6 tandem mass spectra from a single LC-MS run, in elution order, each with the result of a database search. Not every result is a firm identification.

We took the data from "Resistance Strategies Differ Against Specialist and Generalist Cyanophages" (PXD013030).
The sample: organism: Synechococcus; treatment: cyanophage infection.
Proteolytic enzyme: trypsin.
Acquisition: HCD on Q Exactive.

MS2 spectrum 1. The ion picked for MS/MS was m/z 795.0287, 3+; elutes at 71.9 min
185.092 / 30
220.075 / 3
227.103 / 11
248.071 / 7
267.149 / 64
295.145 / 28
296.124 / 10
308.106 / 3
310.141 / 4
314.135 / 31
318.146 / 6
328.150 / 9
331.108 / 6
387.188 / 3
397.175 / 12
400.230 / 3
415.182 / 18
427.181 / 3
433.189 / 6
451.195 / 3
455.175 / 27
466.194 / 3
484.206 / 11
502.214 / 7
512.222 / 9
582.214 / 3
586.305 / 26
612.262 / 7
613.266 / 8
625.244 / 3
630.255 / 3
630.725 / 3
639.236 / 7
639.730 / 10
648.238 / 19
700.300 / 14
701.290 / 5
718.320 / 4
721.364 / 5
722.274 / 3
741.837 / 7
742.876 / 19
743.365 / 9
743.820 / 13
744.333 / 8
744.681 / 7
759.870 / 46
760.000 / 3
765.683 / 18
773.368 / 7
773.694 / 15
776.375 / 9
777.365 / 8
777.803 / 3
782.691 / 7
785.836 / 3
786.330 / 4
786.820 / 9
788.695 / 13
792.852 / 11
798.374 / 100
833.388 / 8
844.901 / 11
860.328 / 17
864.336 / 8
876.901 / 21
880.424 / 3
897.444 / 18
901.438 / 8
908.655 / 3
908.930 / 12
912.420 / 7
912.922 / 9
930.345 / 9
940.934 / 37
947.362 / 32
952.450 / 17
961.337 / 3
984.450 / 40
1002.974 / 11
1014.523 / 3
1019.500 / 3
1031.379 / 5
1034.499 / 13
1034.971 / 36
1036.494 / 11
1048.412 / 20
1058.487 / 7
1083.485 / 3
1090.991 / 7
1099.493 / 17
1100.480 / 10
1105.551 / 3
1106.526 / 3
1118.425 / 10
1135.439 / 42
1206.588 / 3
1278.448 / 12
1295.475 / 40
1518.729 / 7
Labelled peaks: 400.230 y3 +QPR, 798.374 y7, 897.444 y8 +V, 1034.499 y9 +H, 1206.588 y11 +TA, 1518.729 y14 +PQS, 759.870 y14^2, 833.388 y15^2 +M(+15.99), 876.901 y16^2 +S, 912.420 y17^2 +A, 940.934 y18^2 +G, 984.450 y19^2 +S, 1034.971 y20^2 +T, 1099.493 y21^2 +E, 765.683 y22^3 +P, 185.092 b2 +SP, 314.135 b3 +E, 415.182 b4 +T, 502.214 b5 +S, 864.336 b9, 792.852 b16^2, 880.424 y8-NH3, 844.901 y16-CH4SO^2, 908.930 y18-CH4SO^2, 952.450 y19-CH4SO^2, 1002.974 y20-CH4SO^2, 296.124 b3-H2O, 397.175 b4-H2O, 484.206 b5-H2O, 612.262 b7-H2O, 387.188 a4, 788.695 precursor-H2O^3, 227.103 PE internal, 310.141 PET-H2O internal, 328.150 PET internal, 613.266 b7-H2O isotope, 912.922 y17^2 isotope
Peptide call: SPETSGASM(+15.99)PQSTAHVPDGEQPR at M+1 (0.99)
Modifications: oxidation on M9
Elemental formula: C96H152N30O39S
Calculated monoisotopic mass: 2381.0554 Da
Neutral mass: 2382.064 Da (M+1 peak)
Order taken from the database: P10-S12, T13-A14, P17-E20, Q21-R23

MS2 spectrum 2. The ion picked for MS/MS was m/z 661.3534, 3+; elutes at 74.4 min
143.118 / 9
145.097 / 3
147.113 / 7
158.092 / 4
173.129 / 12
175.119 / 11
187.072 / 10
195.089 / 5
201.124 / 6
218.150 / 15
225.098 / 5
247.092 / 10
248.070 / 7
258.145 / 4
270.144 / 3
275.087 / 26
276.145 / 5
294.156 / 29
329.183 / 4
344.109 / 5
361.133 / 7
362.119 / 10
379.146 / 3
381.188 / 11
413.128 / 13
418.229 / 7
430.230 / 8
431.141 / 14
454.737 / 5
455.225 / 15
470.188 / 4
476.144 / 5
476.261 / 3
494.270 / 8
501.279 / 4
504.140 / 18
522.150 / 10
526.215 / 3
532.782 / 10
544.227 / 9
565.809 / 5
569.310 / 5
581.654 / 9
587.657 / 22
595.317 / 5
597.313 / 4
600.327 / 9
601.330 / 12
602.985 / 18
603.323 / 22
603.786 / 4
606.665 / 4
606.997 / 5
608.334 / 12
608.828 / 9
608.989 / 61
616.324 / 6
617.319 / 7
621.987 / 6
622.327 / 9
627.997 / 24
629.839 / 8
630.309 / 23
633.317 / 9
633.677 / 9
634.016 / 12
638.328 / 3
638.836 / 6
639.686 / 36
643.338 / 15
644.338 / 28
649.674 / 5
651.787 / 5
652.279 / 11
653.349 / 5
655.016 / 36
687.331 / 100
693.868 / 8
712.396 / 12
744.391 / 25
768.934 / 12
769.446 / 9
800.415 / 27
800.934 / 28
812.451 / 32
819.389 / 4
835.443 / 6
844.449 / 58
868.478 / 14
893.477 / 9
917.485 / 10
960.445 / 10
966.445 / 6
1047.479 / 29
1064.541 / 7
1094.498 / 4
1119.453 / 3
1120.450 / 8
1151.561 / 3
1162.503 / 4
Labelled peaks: 175.119 y1 +R, 917.485 y9, 565.809 y11^2 +GR, 629.839 y12^2 +Q, 693.868 y13^2 +Q, 744.391 y14^2 +T, 800.934 y15^2 +L, 844.449 y16^2 +S, 608.989 y17^3 +H, 627.997 y18^3 +G, 294.156 b3 +VGH, 381.188 b4 +S, 494.270 b5 +L, 595.317 b6 +T, 454.737 b9^2 +QQG, 532.782 b10^2 +R, 158.092 y1-NH3, 712.396 y14-CH4SO^2, 768.934 y15-CH4SO^2, 812.451 y16-CH4SO^2, 835.443 y16-H2O^2, 276.145 b3-H2O, 476.261 b5-H2O, 622.327 b12-NH3^2, 639.686 precursor-CH4SO^3, 655.016 precursor-H2O^3, 430.230 SLTQ internal
Peptide call: VGHSLTQQGRPVSGVM(+15.99)VGR at M+1 (0.90); else VGHSLTQQGRP(+15.99)VSGVMVGR at M+1 (0.05)
The fragments leave the site open.
Modifications: oxidation on M16
Elemental formula: C82H141N29O26S
Calculated monoisotopic mass: 1980.0323 Da
Neutral mass: 1981.038 Da (M+1 peak)
Order taken from the database: P11-G18

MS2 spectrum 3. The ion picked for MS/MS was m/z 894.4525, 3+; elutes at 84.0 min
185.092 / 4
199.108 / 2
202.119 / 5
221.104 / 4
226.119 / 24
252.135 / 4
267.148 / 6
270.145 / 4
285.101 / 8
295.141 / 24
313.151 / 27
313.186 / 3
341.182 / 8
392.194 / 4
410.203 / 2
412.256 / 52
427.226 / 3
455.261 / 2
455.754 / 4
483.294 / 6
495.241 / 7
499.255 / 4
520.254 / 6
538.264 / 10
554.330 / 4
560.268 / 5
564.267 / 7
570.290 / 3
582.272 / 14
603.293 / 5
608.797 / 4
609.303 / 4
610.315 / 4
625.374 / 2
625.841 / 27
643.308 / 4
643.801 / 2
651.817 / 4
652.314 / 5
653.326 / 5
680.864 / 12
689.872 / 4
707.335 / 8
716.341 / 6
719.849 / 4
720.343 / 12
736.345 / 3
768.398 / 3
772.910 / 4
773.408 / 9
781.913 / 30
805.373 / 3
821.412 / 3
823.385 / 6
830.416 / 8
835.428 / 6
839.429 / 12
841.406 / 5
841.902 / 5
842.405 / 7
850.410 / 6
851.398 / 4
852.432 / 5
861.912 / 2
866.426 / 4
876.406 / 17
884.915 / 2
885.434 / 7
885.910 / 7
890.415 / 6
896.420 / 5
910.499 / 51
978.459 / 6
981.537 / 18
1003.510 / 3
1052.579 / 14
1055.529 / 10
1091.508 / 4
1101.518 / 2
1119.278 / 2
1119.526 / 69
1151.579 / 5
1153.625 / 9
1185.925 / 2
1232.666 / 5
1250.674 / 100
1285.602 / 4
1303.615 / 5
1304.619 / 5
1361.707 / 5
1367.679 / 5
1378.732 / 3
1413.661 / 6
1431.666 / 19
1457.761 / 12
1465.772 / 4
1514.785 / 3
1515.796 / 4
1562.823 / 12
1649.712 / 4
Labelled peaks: 412.256 y4, 483.294 y5 +A, 554.330 y6 +A, 625.374 y7 +A, 313.186 y7^2, 910.499 y10 +P(+15.99)TA, 455.754 y10^2, 981.537 y11 +A, 1052.579 y12 +A, 1153.625 y13 +T, 1250.674 y14 +P, 625.841 y14^2, 1378.732 y15 +Q, 689.872 y15^2, 1465.772 y16 +S, 1562.823 y17 +P, 781.913 y17^2, 285.101 b2 +M(+15.99)H, 495.241 b4 +PI, 582.272 b5 +S, 736.345 b7 +PG, 823.385 b8 +S, 1119.526 b11 +APQ, 560.268 b11^2, 608.797 b12^2 +P, 1303.615 b13 +S, 652.314 b13^2, 1431.666 b14 +Q, 716.341 b14^2, 1232.666 y14-H2O, 1361.707 y15-NH3, 680.864 y15-H2O^2, 772.910 y17-H2O^2, 773.408 y17-NH3^2, 221.104 b2-CH4SO, 564.267 b5-H2O, 805.373 b8-H2O, 830.416 b9-CH4SO, 876.406 b9-H2O, 1055.529 b11-CH4SO, 1101.518 b11-H2O, 1285.602 b13-H2O, 643.308 b13-H2O^2, 643.801 b13-NH3^2, 1367.679 b14-CH4SO, 1413.661 b14-H2O, 707.335 b14-H2O^2, 841.902 b17-H2O^2, 842.405 b17-NH3^2, 1091.508 b23-NH3^2, 185.092 SP internal, 199.108 PT internal, 226.119 PQ internal, 252.135 PTA-H2O internal, 270.145 PTA internal, 295.141 QPS-H2O internal, 313.151 QPS internal, 341.182 PTAA internal, 410.203 PQPS internal, 499.255 P(+15.99)TAAAA internal, 538.264 PQPSQ internal, 609.303 b12^2 isotope, 1304.619 b13 isotope
Peptide call: M(+15.99)HPISPGSAPQPSQPTAAP(+15.99)TAAAAPPAK (0.70)
Neutral mass: 2680.336 Da

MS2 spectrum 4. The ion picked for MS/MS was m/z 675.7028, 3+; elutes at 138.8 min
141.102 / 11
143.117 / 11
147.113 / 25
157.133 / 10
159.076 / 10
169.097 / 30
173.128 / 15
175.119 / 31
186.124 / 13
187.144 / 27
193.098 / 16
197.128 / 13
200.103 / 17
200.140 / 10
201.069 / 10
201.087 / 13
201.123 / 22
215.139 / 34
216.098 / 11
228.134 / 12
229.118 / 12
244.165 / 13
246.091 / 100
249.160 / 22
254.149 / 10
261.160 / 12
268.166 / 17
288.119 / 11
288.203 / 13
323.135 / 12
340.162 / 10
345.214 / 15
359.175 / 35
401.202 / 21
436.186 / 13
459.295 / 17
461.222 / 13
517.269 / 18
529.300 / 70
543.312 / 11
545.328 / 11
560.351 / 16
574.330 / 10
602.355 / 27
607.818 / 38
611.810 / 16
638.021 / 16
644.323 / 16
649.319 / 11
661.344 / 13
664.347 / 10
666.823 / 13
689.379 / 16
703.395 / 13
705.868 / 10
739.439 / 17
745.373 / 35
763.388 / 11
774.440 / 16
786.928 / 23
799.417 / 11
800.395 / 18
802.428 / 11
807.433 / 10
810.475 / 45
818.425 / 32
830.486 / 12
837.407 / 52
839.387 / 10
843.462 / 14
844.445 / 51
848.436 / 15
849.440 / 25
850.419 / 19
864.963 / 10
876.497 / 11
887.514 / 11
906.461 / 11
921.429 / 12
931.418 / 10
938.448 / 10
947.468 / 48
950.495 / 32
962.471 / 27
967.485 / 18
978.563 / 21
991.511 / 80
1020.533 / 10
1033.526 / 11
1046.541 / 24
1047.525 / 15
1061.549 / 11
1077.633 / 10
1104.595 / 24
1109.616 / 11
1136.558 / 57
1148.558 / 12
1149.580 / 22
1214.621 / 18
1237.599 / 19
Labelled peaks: 147.113 y1 +K, 459.295 y5, 560.351 y6 +T, 689.379 y7 +E, 818.425 y8 +E, 947.468 y9 +E, 1046.541 y10 +V, 1214.621 y12 +PA, 607.818 y12^2, 543.312 b5, 739.439 b7 +PV, 810.475 b8 +A, 978.563 b10 +PA, 1077.633 b11 +V, 401.202 y8-NH3^2
Peptide call: LKVSDPVAPAVEEETGAAIK at M+1 (0.99)
Modifications: none
Elemental formula: C89H150N22O31
Calculated monoisotopic mass: 2023.0837 Da
Neutral mass: 2024.087 Da (M+1 peak)
Order taken from the database: L1-D5, P6-V7, P9-A10, G16-I19

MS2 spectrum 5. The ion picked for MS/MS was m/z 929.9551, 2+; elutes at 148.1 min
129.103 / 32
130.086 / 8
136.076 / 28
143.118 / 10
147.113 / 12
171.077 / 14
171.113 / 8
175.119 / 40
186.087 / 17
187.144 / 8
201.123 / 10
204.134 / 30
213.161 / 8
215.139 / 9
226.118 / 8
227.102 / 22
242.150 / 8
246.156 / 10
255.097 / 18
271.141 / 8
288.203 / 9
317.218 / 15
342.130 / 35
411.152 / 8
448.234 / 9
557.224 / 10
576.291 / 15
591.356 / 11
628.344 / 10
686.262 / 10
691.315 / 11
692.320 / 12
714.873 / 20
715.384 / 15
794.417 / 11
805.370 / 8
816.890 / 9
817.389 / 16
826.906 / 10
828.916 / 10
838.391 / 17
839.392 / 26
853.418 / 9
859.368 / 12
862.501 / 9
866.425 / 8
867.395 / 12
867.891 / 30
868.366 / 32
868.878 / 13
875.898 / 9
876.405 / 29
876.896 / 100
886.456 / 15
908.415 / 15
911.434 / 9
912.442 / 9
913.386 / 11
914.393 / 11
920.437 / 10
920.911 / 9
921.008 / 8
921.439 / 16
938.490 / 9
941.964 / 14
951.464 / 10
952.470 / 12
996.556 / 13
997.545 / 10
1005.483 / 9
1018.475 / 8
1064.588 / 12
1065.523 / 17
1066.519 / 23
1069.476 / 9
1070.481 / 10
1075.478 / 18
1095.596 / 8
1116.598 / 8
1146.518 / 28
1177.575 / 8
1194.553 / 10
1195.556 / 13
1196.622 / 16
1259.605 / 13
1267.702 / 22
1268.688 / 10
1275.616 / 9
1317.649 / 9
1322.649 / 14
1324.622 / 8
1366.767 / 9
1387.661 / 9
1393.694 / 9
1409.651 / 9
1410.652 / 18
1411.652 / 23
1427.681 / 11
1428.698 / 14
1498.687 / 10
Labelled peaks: 175.119 y1 +R, 1075.478 y10, 1146.518 y11 +A, 1259.605 y12 +I, 1387.661 y13 +Q, 201.123 b2 +LS
Peptide call: LSAQAQIAGGGDAEEVWR at M+1 (0.45); else LSAQ(+0.98)AQIAGGGDAEEVWR (0.40)
Either deamidation, or the instrument picked a heavier isotope.
Neutral mass: 1857.896 Da (M+1 peak)

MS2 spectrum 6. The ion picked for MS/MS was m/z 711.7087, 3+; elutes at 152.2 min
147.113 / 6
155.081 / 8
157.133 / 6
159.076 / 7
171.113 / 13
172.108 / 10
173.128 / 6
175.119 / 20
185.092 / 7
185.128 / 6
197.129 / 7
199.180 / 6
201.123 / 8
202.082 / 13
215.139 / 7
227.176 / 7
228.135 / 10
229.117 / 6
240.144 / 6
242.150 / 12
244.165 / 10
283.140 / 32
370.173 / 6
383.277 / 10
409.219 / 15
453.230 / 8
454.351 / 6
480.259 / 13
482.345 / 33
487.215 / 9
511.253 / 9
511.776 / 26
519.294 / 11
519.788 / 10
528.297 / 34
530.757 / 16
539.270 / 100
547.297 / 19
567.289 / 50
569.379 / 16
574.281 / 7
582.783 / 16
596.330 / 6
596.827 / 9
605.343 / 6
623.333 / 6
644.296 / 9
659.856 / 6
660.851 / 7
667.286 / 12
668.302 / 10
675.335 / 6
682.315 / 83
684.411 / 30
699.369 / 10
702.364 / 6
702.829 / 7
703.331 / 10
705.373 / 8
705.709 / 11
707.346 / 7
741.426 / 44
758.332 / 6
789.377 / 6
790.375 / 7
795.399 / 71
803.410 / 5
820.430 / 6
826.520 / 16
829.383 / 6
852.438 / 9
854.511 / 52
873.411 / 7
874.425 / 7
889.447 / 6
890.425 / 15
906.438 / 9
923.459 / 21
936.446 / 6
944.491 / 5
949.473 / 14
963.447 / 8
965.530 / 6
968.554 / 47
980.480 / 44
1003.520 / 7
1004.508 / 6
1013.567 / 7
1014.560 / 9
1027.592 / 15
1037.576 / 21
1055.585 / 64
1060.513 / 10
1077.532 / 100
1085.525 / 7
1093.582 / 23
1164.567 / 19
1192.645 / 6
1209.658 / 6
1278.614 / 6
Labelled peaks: 175.119 y1 +R, 409.219 y3 +SF, 480.259 y4 +A, 567.289 y5 +S, 682.315 y6 +D, 795.399 y7 +L, 923.459 y8 +Q, 980.480 y9 +G, 1077.532 y10 +P, 539.270 y10^2, 1164.567 y11 +S, 582.783 y11^2, 1278.614 y12 +N, 383.277 b3 +RLL, 482.345 b4 +V, 569.379 b5 +S, 684.411 b6 +N(+0.98), 741.426 b7 +G, 854.511 b8 +L, 968.554 b9 +N, 1055.585 b10 +S, 528.297 b10^2, 1209.658 b12 +PG, 906.438 y8-NH3, 453.230 y8-H2O^2, 963.447 y9-NH3, 1060.513 y10-NH3, 530.757 y10-NH3^2, 1037.576 b10-H2O, 519.294 b10-H2O^2, 519.788 b10-NH3^2, 596.330 b12-H2O^2, 660.851 b13-NH3^2, 454.351 a4, 826.520 a8, 1027.592 a10, 705.373 precursor-H2O^3, 155.081 PG internal, 159.076 SA internal, 171.113 GL internal, 185.092 SP internal, 199.180 LL-CO internal, 201.123 LD-CO internal, 202.082 NS internal, 227.176 LL internal, 228.135 LN internal, 229.117 LD internal, 242.150 QL internal, 283.140 PGQ internal, 370.173 SPGQ internal, 511.253 PGQLD internal, 596.827 b12-H2O^2 isotope, 705.709 precursor-H2O^3 isotope
Peptide call: RLLVSN(+0.98)GLNSPGQLDSASFR at M+1 (0.90)
Modifications: deamidation on N6
Elemental formula: C91H150N28O31
Calculated monoisotopic mass: 2131.1022 Da
Neutral mass: 2132.104 Da (M+1 peak)
Order taken from the database: R1-L3, S18-F19